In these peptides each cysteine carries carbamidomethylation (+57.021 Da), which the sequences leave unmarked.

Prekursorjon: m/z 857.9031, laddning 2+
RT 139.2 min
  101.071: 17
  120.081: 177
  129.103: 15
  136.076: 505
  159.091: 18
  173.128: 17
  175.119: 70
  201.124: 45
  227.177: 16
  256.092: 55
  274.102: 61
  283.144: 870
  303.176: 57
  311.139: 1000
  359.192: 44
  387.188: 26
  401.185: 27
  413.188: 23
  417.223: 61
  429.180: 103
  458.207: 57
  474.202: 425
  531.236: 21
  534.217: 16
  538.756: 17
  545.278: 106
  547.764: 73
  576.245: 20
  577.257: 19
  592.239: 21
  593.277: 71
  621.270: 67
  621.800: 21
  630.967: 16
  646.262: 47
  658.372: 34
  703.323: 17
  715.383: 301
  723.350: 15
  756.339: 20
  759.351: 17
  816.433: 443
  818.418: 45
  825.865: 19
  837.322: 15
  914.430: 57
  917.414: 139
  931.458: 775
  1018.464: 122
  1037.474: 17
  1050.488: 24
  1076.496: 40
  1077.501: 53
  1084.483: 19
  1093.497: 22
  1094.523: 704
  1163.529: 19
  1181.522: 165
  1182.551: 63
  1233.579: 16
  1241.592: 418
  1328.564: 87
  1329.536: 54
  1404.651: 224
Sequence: YFYFYN[+0.9840]TGLQNQR
Match probability: 99%
Modified residues: deamidation on N6
Theoretical neutral mass: 1713.7787 Da
Precursor error: +7.5 ppm
Explained intensity: 82%
Cleavages seen: 10 of 12
Source protein: Prolyl endopeptidase (PREP, P48147)
Protein's organism: Homo sapiens
Neutral mass: 1713.792 Da
Residues the ladder does not order: Y1-F2, G8-L9
Explained peaks:
  101.071: 17 = Q immonium
  120.081: 177 = F immonium
  129.103: 15 = none
  136.076: 505 = Y immonium
  159.091: 18 = none
  173.128: 17 = none
  175.119: 70 = y1
  201.124: 45 = none
  227.177: 16 = none
  256.092: 55 = internal N[+0.9840]TG-H2O
  274.102: 61 = internal N[+0.9840]TG
  283.144: 870 = a2
  303.176: 57 = y2
  311.139: 1000 = b2
  359.192: 44 = none
  387.188: 26 = internal N[+0.9840]TGL
  401.185: 27 = none
  413.188: 23 = none
  417.223: 61 = y3
  429.180: 103 = none
  458.207: 57 = internal FYF
  474.202: 425 = b3
  531.236: 21 = none
  534.217: 16 = none
  538.756: 17 = y9-H2O^2+
  545.278: 106 = y4
  547.764: 73 = y9^2+
  576.245: 20 = none
  577.257: 19 = none
  592.239: 21 = none
  593.277: 71 = a4
  621.270: 67 = b4
  621.800: 21 = none
  630.967: 16 = none
  646.262: 47 = none
  658.372: 34 = none
  703.323: 17 = none
  715.383: 301 = y6
  723.350: 15 = none
  756.339: 20 = none
  759.351: 17 = none
  816.433: 443 = y7
  818.418: 45 = none
  825.865: 19 = none
  837.322: 15 = none
  914.430: 57 = y8-NH3
  917.414: 139 = none
  931.458: 775 = y8
  1018.464: 122 = none
  1037.474: 17 = none
  1050.488: 24 = none
  1076.496: 40 = none
  1077.501: 53 = y9-NH3
  1084.483: 19 = none
  1093.497: 22 = none
  1094.523: 704 = y9
  1163.529: 19 = none
  1181.522: 165 = none
  1182.551: 63 = none
  1233.579: 16 = none
  1241.592: 418 = y10
  1328.564: 87 = none
  1329.536: 54 = none
  1404.651: 224 = y11

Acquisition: The sample analysed here came from Homo sapiens. The sample: material: FFPE prostate tissue; extract: whole cell protein extract; method: super-SILAC spike-in, SAX fractionation, Q Exactive. Proteolysis: trypsin. Method used for fragmentation: HCD.